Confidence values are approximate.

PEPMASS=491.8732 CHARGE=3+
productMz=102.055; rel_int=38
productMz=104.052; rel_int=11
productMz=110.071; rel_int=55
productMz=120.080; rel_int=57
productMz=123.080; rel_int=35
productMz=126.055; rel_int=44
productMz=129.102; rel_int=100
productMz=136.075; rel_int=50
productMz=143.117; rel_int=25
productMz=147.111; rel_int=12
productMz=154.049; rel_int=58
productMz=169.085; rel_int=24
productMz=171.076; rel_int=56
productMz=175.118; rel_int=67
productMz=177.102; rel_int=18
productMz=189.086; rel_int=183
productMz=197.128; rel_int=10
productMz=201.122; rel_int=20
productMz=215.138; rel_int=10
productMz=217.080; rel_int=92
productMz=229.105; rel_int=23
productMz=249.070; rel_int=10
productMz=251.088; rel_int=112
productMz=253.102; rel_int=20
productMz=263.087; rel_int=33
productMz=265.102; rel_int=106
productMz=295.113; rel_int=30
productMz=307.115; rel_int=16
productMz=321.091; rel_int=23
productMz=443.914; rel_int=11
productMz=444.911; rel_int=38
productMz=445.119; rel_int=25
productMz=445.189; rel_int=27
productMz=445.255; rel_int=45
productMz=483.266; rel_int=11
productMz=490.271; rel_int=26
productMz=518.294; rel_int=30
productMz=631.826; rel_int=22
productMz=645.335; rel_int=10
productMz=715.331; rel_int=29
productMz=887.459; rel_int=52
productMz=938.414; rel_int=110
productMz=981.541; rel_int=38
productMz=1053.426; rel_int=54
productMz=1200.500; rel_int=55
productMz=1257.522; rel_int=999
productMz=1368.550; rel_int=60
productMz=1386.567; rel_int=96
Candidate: SEGDFTWNSMSGR - 0.70
Fragment matches:
productMz=102.055; rel_int=38; label=imm. E
productMz=104.052; rel_int=11; label=imm. M
productMz=110.071; rel_int=55; label=none
productMz=120.080; rel_int=57; label=imm. F
productMz=123.080; rel_int=35; label=none
productMz=126.055; rel_int=44; label=none
productMz=129.102; rel_int=100; label=none
productMz=136.075; rel_int=50; label=none
productMz=143.117; rel_int=25; label=none
productMz=147.111; rel_int=12; label=none
productMz=154.049; rel_int=58; label=none
productMz=169.085; rel_int=24; label=none
productMz=171.076; rel_int=56; label=none
productMz=175.118; rel_int=67; label=y1
productMz=177.102; rel_int=18; label=none
productMz=189.086; rel_int=183; label=a2
productMz=197.128; rel_int=10; label=none
productMz=201.122; rel_int=20; label=none
productMz=215.138; rel_int=10; label=none
productMz=217.080; rel_int=92; label=b2
productMz=229.105; rel_int=23; label=none
productMz=249.070; rel_int=10; label=none
productMz=251.088; rel_int=112; label=none
productMz=253.102; rel_int=20; label=none
productMz=263.087; rel_int=33; label=none
productMz=265.102; rel_int=106; label=none
productMz=295.113; rel_int=30; label=none
productMz=307.115; rel_int=16; label=none
productMz=321.091; rel_int=23; label=none
productMz=443.914; rel_int=11; label=none
productMz=444.911; rel_int=38; label=none
productMz=445.119; rel_int=25; label=none
productMz=445.189; rel_int=27; label=none
productMz=445.255; rel_int=45; label=none
productMz=483.266; rel_int=11; label=none
productMz=490.271; rel_int=26; label=none
productMz=518.294; rel_int=30; label=none
productMz=631.826; rel_int=22; label=none
productMz=645.335; rel_int=10; label=none
productMz=715.331; rel_int=29; label=none
productMz=887.459; rel_int=52; label=none
productMz=938.414; rel_int=110; label=y8
productMz=981.541; rel_int=38; label=none
productMz=1053.426; rel_int=54; label=none
productMz=1200.500; rel_int=55; label=y10
productMz=1257.522; rel_int=999; label=y11
productMz=1368.550; rel_int=60; label=y12-18
productMz=1386.567; rel_int=96; label=y12

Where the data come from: The study's record names Homo sapiens and Mus musculus. Polysome or detergent-resistant aggregate proteins precipitated with methanol-chloroform, reduced, alkylated and trypsin digested in urea. Peptides were separated by nanoLC on a C18 EASY-Spray column and analysed by data-dependent MS/MS on a Q Exactive Plus or Orbitrap Elite. Enzymatic digestion was performed using trypsin. Fragment peaks have been charge-reduced to 1+ wherever their charge could be determined.